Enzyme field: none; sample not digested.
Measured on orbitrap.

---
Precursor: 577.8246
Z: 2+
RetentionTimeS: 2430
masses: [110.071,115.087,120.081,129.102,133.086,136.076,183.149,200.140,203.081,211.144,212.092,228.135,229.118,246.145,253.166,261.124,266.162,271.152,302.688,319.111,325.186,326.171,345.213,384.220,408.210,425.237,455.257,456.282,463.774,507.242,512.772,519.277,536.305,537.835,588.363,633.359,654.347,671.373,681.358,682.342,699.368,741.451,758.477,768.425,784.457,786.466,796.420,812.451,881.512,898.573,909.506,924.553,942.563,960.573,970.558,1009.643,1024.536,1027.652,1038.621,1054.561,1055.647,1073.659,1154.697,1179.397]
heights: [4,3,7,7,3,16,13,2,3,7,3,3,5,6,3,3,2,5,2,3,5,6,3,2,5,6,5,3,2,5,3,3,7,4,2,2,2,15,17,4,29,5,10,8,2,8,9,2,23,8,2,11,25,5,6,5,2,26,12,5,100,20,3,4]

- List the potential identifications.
  NRHKYPLNL
Conf.: 99%

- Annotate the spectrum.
  110.071 -> immonium H; 136.076 -> immonium Y; 228.135 -> y2-H2O; 229.118 -> y2-NH3; 246.145 -> y2; 271.152 -> b2; 325.186 -> internal-PLN; 408.210 -> b3; 455.257 -> b7++; 456.282 -> y4; 519.277 -> b4-NH3; 536.305 -> b4; 671.373 -> a5; 681.358 -> b5-H2O; 682.342 -> b5-NH3; 699.368 -> b5; 768.425 -> a6; 796.420 -> b6; 881.512 -> a7; 909.506 -> b7

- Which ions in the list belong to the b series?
  b2, b3, b4, b5, b6 and b7.